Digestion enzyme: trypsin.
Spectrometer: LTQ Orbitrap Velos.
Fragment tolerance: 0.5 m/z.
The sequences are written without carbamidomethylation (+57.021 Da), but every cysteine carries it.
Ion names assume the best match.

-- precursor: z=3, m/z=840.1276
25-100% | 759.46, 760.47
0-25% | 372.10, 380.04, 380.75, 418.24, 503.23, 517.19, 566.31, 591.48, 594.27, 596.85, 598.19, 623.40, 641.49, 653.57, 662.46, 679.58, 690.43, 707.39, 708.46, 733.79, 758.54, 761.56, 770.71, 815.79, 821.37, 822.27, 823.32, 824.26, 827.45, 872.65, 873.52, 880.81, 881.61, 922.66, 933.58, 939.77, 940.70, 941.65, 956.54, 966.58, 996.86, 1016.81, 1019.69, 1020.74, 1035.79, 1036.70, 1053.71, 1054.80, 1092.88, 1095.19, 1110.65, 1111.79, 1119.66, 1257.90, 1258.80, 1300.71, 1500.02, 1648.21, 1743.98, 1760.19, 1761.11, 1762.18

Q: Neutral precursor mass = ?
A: Result 2517.361 Da; calc: (m/z − 1.00728) × 3.

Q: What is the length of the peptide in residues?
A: 23 amino acid residues.

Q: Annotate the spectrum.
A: y7+ at 759.46 | y7+ iso1 at 760.47 | b10+ at 1053.71 | b10+ iso1 at 1054.80 | b16++ at 880.81 | y8+ at 872.65 | b9+ at 940.70 | b11+ at 1110.65 | y6+ at 662.46 | y13++ at 733.79 | b16+ iso1 at 1761.11 | y9+ at 1019.69 | b8+ at 827.45 | b12+ at 1257.90 | b16+ at 1760.19 | b6+ at 641.49 | y17++ at 939.77 | b12+ iso1 at 1258.80 | y9+ iso1 at 1020.74 | b10-H2O+ at 1035.79 | b9-H2O+ at 922.66 | b9+ iso1 at 941.65 | b11+ iso1 at 1111.79 | y4+ at 418.24 | b14+ at 1500.02

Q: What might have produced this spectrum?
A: TVVDIIGELLGFNQFIPPFATAR - 99%

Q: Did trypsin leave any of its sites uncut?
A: No.

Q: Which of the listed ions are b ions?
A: b6, b8, b9, b10, b11, b12, b14 and b16.

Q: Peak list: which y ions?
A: y4, y6, y7, y8, y9, y13 and y17.

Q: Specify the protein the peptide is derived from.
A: Uncharacterized protein (POPTR_019G008402v4, A0ACC0RK05, Populus trichocarpa), residues 78 to 100 (other genes whose proteins hold it: 11).